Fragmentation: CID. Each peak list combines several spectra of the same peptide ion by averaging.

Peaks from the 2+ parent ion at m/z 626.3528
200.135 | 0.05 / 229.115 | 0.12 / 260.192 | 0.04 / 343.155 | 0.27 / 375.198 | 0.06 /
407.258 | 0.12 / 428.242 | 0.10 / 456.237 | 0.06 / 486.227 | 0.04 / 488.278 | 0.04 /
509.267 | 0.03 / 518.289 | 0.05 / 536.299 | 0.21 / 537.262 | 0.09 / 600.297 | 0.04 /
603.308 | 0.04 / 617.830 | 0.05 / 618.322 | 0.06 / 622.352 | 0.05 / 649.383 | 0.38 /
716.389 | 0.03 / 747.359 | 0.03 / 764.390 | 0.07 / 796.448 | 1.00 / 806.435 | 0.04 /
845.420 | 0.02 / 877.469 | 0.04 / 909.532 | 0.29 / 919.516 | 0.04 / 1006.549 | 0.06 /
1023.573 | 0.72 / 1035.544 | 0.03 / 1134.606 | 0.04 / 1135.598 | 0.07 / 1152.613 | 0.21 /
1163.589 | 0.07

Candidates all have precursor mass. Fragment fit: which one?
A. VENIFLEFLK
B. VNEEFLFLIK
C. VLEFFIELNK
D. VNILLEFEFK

Candidate A. Per candidate, the matched b and y ions number 14 for A, 4 for B, 1 for C and 1 for D.

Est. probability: 99%
Peak assignments: 229.115 [b2], 260.192 [y2], 343.155 [b3], 375.198 [int. NIF], 407.258 [y3], 428.242 [a4], 456.237 [b4], 488.278 [int. NIFL], 518.289 [y4-H2O], 536.299 [y4], 537.262 [int. FLEF], 603.308 [b5], 617.830 [p-NH3^2+], 618.322 [p-NH3^2+ M+1], 649.383 [y5], 716.389 [b6], 796.448 [y6], 845.420 [b7], 909.532 [y7], 1006.549 [y8-NH3], 1023.573 [y8], 1134.606 [y9-H2O], 1135.598 [y9-NH3], 1152.613 [y9]